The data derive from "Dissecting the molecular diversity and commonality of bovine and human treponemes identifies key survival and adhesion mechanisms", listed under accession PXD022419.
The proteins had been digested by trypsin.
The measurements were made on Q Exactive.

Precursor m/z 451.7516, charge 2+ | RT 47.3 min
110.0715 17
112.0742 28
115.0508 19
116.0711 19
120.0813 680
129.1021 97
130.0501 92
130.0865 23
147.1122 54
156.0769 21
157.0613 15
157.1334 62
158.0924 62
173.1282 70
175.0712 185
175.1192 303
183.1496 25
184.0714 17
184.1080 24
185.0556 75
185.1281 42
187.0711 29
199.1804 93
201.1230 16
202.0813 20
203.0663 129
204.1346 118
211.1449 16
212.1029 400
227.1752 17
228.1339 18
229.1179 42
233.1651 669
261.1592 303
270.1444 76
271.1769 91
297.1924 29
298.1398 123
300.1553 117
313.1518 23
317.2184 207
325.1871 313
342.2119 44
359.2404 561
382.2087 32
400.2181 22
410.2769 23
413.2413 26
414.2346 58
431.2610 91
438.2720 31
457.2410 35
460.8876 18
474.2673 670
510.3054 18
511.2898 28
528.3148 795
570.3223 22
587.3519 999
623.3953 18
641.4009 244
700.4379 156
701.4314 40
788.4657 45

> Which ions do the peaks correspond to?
{"y1 +R": 175.1192, "y3 +AI": 359.2404, "y4 +D": 474.2673, "y5 +I": 587.3519, "y6 +I": 700.4379, "b2 +DS": 203.0663, "y1-NH3": 158.0924, "y2-NH3": 271.1769, "y3-NH3": 342.2119, "y4-NH3": 457.2410, "y5-NH3": 570.3223, "b2-H2O": 185.0556, "b3-H2O": 298.1398, "a2": 175.0712, "IDA internal": 300.1553, "IIDA internal": 413.2413}

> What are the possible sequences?
DSIIDAIR [high]
Another precursor seems to contribute: IFLPNLGK (2+), giving y1 147.1122, y2 204.1346, b2 261.1592, y3 317.2184, y4 431.2610, y5 528.3148, y6 641.4009, y7 788.4657